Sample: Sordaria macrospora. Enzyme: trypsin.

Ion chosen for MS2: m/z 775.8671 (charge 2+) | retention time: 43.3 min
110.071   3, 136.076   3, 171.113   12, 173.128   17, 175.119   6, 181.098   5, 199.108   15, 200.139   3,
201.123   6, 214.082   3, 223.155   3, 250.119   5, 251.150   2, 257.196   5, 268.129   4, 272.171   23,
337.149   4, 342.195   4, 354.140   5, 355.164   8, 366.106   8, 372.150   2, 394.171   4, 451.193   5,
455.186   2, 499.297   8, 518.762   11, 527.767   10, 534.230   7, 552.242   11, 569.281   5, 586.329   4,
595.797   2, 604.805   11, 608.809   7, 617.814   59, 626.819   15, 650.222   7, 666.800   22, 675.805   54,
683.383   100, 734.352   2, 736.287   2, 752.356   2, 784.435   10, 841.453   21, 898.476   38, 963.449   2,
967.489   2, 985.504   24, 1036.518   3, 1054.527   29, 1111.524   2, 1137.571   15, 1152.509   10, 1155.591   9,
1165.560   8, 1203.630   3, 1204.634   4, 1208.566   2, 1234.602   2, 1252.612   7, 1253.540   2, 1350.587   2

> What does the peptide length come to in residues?
Length: 16 residues.

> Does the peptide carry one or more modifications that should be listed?
Yes, specifically phosphorylation on S5.

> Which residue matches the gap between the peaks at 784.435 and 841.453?
They sit 57.018 apart, and that matches glycine (G) (residue mass 57.021).

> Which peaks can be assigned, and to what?
y1 175.119, y2 272.171, y5 499.297, y6 586.329, y7 683.383, y8 784.435, y9 841.453, y10 898.476, y11 985.504, y12 1152.509, y13 1253.540, y14^2 675.805, b2 201.123, y11-H2O 967.489, y12-H3PO4 1054.527, y12-H3PO4^2 527.767, y14-H3PO4 1252.612, y14-H3PO4^2 626.819, y14-H2O^2 666.800, a2 173.128, internal-GL 171.113, internal-PT-H2O 181.098, internal-PT 199.108, internal-PTS[+79.9663] 366.106

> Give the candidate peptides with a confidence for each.
SLPTS[+79.9663]SGGTPSGGLPR (0.98)

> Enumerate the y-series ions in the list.
y1, y2, y5, y6, y7, y8, y9, y10, y11, y12, y13 and y14.